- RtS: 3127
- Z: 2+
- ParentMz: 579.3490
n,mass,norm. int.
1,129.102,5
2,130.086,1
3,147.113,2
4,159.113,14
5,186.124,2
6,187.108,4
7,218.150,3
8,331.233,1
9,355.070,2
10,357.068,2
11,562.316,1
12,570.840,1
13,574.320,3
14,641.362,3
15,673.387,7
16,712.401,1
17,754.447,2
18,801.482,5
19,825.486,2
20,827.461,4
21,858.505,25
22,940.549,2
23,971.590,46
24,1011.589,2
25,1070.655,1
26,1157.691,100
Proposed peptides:
1. SVLGKVNEIAK (confidence 99%)
Mods: none | Backbone bonds with an ion: 9 of 10 | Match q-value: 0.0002 | Taxon: Homo sapiens | Order not fixed by the main ion series: N7-E8
Assignments: y1-18 (129.102); y1-17 (130.086); y1 (147.113); a2 (159.113); GK internal (186.124); b2 (187.108); y2 (218.150); y3 (331.233); precursor-17^2 (570.840); y5 (574.320); y6 (673.387); y7 (801.482); b8 (827.461); y8 (858.505); b9 (940.549); y9 (971.590); b10 (1011.589); y10 (1070.655); precursor (1157.691)

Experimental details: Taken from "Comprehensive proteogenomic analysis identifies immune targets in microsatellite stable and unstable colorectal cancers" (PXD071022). Biological source: Homo sapiens. Recorded for this sample: material: primary tumor tissue (colon); clinical group: colorectal adenocarcinoma; extract: HLA class I peptides (W6/32 immunoprecipitation). Protease: none. The data come from Orbitrap Ascend.